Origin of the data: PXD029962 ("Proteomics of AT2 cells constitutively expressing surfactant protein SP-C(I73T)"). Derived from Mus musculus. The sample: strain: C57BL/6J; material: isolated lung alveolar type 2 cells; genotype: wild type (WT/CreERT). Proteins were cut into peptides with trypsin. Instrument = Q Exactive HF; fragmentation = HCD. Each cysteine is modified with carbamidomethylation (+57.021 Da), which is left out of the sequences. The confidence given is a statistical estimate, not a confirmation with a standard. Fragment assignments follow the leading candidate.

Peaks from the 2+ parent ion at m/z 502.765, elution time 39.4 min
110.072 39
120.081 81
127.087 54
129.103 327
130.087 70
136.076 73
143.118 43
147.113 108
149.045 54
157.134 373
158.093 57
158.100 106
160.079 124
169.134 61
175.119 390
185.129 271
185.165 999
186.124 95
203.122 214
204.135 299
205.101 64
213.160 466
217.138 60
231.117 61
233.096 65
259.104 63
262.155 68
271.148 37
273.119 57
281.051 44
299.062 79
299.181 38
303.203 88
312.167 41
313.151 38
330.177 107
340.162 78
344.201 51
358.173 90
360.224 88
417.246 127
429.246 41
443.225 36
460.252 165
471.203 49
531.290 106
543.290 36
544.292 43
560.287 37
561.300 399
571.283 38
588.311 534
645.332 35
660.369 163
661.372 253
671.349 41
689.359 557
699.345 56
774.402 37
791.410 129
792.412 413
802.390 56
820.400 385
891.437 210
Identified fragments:
mz,ion
157.13,a2
158.09,y1-NH3
175.12,y1
185.13,b2
273.12,y2-NH3
443.23,y4-NH3
460.25,y4
531.29,y5
571.28,y6-NH3
588.31,y6
671.35,y7-H2O
689.36,y7
802.39,y8-H2O
820.40,y8
891.44,y9
Leading candidate: LAMTGAGIDR
Confidence in the match: 99%
Mods: none
Molecular formula: C41H73N13O14S
Theoretical neutral mass: 1003.5121 Da
Neutral mass: 1003.515 Da
Residues whose order the peaks leave open: G7-D9
Probably co-isolated: VIMVGSGGVGK (2+), giving y1 147.11, y2 204.14, b2 213.16, y3 303.20, b3 344.20, y4 360.22, y5 417.25, y7 561.30, y8 660.37, y9 791.41